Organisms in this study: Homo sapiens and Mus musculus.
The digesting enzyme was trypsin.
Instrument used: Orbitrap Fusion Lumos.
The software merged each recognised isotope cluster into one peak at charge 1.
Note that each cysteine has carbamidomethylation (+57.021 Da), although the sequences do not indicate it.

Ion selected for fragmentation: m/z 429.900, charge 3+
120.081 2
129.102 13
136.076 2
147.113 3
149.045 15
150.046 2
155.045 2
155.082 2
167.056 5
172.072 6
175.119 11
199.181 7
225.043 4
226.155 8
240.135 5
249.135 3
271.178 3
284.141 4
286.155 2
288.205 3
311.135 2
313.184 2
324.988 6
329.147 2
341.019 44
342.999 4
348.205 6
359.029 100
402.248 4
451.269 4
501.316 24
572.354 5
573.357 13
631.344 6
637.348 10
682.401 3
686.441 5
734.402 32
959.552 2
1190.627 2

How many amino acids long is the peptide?
The peptide is 11 residues long.

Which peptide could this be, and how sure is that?
PGSSPKPWIYR 0.95

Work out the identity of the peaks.
136.08 is immonium Y, 155.08 is b2, 175.12 is y1, 311.14 is b4-18, 329.15 is b4, 451.27 is y3, 637.35 is y4, 734.40 is y5, 959.55 is y7, 1190.63 is y10

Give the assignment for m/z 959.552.
m/z 959.552 corresponds to y7, i.e. the last 7 residues (PKPWIYR), charge 1+.

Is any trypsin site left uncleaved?
None present.

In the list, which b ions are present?
b2 and b4.